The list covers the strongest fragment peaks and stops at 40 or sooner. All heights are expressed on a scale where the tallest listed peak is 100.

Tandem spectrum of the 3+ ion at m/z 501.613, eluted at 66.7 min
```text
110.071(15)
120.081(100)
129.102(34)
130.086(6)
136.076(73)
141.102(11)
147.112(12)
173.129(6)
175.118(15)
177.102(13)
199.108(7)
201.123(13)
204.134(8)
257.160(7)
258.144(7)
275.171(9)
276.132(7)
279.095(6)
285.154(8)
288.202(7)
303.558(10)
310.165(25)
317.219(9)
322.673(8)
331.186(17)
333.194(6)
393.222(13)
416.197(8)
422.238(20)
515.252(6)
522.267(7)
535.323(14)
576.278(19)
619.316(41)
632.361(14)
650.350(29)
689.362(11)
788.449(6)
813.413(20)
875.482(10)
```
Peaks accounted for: 147.112 y1 +K; 204.134 y2 +G; 317.219 y3 +L; 632.361 y6 +DTV; 788.449 y8 +GV; 875.482 y9 +S; 285.154 b3 +VGQ; 416.197 b4 +M; 130.086 y1-NH3; 129.102 a2; 257.160 a3; 258.144 internal LSG
Proposed peptide: VGQMVLSGVDTVLGK - near certain, 99%
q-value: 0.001
Protein: Perilipin (PLIN3, Q3SX32)
Likely also present: GFKDQIYDIFQK, 3+, precursor 501.26. Ions: 275.171 y2; 333.194 b3; 422.238 y3; 535.323 y4; 576.278 b5; 650.350 y5; 689.362 b6; 813.413 y6

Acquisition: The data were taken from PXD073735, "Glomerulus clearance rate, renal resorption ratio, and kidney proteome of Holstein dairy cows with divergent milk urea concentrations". The sample was taken from Bos taurus. Experimental condition: strain: German Holstein; material: kidney cortex and medulla; medium: total mixed ration, 15% crude protein. Digestion protease: trypsin. The experiment used Q Exactive HF as its mass spectrometer.